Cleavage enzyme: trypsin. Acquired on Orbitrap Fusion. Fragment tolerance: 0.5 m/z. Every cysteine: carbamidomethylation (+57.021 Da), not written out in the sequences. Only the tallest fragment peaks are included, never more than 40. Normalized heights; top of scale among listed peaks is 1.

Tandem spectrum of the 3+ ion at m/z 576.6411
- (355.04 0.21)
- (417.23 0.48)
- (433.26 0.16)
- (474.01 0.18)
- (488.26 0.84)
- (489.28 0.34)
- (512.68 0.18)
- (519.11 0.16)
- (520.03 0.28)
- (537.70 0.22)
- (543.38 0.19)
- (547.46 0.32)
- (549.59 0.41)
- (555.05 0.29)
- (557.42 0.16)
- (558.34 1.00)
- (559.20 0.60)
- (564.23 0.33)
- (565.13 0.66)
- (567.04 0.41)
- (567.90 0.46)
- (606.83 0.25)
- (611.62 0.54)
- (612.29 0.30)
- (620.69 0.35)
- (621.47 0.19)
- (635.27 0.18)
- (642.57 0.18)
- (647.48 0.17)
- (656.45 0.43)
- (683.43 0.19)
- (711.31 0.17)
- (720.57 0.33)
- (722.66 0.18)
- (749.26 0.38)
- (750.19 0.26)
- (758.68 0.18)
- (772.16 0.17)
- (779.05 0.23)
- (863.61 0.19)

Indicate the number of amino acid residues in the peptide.
It contains 16 residues.

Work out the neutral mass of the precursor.
1726.901 Da [(m/z − 1.00728) × 3].

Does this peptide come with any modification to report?
Negative.

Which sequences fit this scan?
{"VIVDHSIVETFAQGGR": "almost certain"}

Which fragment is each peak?
| m/z | ion |
|---|---|
| 417.23 | y4 |
| 433.26 | y8^2 |
| 488.26 | y5 |
| 489.28 | y5 M+1 |
| 547.46 | b10^2 |
| 564.23 | b5 |
| 620.69 | b11^2 |
| 635.27 | y6 |
| 647.48 | b12-H2O^2 |
| 656.45 | b12^2 |
| 720.57 | b13^2 |
| 749.26 | b14^2 |
| 758.68 | y14^2 |
| 863.61 | b8 |

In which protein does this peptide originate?
Beta-fructofuranosidase (KP509_20G018500, A0A8T2SHB2), residues 626 to 641.

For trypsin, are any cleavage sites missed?
No missed sites.

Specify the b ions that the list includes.
b5, b8, b10, b11, b12, b13 and b14.